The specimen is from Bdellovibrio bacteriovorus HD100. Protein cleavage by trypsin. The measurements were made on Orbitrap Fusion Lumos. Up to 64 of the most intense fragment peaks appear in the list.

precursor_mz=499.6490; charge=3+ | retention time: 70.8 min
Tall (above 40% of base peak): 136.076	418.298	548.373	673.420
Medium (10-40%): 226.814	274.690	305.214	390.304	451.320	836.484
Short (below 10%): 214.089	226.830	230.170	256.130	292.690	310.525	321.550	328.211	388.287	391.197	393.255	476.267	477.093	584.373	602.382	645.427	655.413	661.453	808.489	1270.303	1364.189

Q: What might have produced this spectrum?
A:
#1 (+304.21)-IPSAYIPK(+304.21) [confident, 99%]

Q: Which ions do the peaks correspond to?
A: 548.37 is y2; 418.30 is b1; 673.42 is b4; 136.08 is Y immonium; 451.32 is y1; 274.69 is y2^2+; 836.48 is b5; 305.21 is cleaved tag; 390.30 is a1; 602.38 is b3; 584.37 is b3-H2O; 645.43 is a4; 655.41 is b4-H2O; 808.49 is a5; 256.13 is int(PSA); 661.45 is y3

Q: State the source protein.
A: DNA-binding protein HU-alpha (HU-2) (hua, Q6MLB0), residues 71 to 78.